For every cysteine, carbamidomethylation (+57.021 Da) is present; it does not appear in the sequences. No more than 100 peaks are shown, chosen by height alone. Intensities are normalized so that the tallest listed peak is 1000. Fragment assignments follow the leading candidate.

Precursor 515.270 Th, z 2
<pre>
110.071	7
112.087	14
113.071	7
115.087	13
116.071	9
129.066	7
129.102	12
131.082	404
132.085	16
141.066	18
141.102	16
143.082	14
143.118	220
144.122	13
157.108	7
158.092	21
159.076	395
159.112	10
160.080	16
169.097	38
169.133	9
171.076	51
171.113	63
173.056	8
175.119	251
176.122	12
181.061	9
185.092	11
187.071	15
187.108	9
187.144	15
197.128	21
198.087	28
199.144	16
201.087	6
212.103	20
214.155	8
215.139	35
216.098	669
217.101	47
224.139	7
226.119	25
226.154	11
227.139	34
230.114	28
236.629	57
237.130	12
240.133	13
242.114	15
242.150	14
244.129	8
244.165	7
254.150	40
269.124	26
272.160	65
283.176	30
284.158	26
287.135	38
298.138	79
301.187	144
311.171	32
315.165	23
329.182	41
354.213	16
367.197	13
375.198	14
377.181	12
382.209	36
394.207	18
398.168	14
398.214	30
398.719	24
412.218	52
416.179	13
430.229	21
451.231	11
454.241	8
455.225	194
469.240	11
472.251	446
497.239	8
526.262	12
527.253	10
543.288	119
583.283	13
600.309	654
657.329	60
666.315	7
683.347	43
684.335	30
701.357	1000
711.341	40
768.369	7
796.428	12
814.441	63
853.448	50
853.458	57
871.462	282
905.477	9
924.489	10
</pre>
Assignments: 175.119 y1, 375.198 y3, 472.251 y4, 543.288 y5, 600.309 y6, 701.357 y7, 814.441 y8, 871.462 y9, 159.076 b2, 216.098 b3, 329.182 b4, 430.229 b5, 157.108 y1-H2O, 158.092 y1-NH3, 287.135 y2-NH3, 454.241 y4-H2O, 455.225 y4-NH3, 526.262 y5-NH3, 583.283 y6-NH3, 683.347 y7-H2O, 684.335 y7-NH3, 796.428 y8-H2O, 853.448 y9-H2O, 924.489 y10-H2O, 141.066 b2-H2O, 198.087 b3-H2O, 311.171 b4-H2O, 412.218 b5-H2O, 469.240 b6-H2O, 131.082 a2, 301.187 a4, 129.066 int AG, 141.102 int AP-CO, 143.118 int GL-CO, 169.097 int AP, 171.113 int GL, 187.144 int LT-CO, 197.128 int LT-H2O, 201.087 int AE, 212.103 int TGA-H2O, 215.139 int LT, 226.119 int GAP, 230.114 int TGA, 240.133 int APA, 242.150 int AGL, 254.150 int GLT-H2O, 272.160 int GLT, 298.138 int PAE, 112.087 R-NH3 immonium, 132.085 a2 13C, 144.122 int GL-CO 13C, 160.080 b2 13C, 176.122 y1 13C, 217.101 b3 13C
Best match: SAGLTGAPAER (confidence 99%)
Formula: C42H72N14O16; Calculated mass: 1028.5251 Da; Matched intensity: 87%; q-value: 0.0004

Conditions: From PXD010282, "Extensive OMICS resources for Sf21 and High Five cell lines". The study's record names Spodoptera frugiperda and Trichoplusia ni. Sample details: strain: Sf21; material: cells; extract: tryptic peptides, high pH reversed-phase prefractionated; method: MaxQuant Andromeda peak list, HCD FTMS. Protease: trypsin. These are deconvoluted peaks, so an ion of higher charge, the precursor included, can appear at its 1+ m/z.